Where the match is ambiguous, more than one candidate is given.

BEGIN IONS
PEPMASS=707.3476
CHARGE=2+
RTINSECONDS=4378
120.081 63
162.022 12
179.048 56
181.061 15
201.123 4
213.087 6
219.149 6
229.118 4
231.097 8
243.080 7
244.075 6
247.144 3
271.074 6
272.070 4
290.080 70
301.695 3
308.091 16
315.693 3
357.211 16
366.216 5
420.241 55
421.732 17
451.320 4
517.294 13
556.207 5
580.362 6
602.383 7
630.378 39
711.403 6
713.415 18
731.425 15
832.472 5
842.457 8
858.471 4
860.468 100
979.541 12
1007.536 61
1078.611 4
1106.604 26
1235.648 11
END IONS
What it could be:
1) (+304.21)-DPITEFVEC(+57.02) - 0.99
Chemical formula: C56[13C]7H97N11[15N]2O21S | Calculated monoisotopic mass: 1412.6818 Da | Matched intensity: 84% | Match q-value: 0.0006 | Precursor neutral mass: 1412.681 Da | Termini: one end was not made by the enzyme | Order not fixed by the main ion series: none
What each peak is:
179.048: y1
308.091: y2
420.241: b1
517.294: b2
630.378: b3
731.425: b4
860.468: b5
1007.536: b6
1106.604: b7
1235.648: b8
290.080: y2-18
713.415: b4-18
842.457: b5-18
602.383: a3
832.472: a5
979.541: a6
1078.611: a7
201.123: internal VE-28
213.087: internal TE-18
219.149: internal FV-28
229.118: internal VE
231.097: internal TE
247.144: internal FV
120.081: F immonium

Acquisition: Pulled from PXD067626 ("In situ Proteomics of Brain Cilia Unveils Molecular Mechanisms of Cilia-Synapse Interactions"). Source organism: Mus musculus. Digested with trypsin. Fragmentation | HCD.